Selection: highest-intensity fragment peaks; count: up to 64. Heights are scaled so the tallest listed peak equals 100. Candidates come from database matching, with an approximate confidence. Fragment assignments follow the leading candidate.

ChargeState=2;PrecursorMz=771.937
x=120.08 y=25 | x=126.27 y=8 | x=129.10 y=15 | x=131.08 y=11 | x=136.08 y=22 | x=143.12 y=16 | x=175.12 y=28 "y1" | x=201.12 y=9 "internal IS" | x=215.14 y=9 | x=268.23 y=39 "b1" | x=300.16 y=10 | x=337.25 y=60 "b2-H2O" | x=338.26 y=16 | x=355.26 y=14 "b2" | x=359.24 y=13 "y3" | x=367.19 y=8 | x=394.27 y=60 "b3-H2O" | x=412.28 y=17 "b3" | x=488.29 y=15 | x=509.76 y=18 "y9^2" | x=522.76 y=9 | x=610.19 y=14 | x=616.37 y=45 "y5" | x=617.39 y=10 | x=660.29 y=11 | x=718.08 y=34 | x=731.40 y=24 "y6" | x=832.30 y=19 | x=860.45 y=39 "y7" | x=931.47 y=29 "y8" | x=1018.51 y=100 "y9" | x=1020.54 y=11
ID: [+210.1984]-GSGISAEDKELAR
Match confidence: 0.85
Mods: myristoylation on the N-terminus | Molecular formula: C68H119N17O23 | Intensity explained: 65% | Backbone bonds with an ion: 10 of 12 | Neutral mass: 1541.859 Da

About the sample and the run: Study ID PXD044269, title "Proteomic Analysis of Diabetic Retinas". Biological source: Mus musculus. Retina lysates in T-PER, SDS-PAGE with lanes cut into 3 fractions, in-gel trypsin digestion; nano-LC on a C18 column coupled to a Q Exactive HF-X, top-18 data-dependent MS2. The sample: strain: C57BL/6J; material: retina; extract: global proteome (no glycan enrichment). Proteins were proteolysed with trypsin. Fragmentation used: HCD.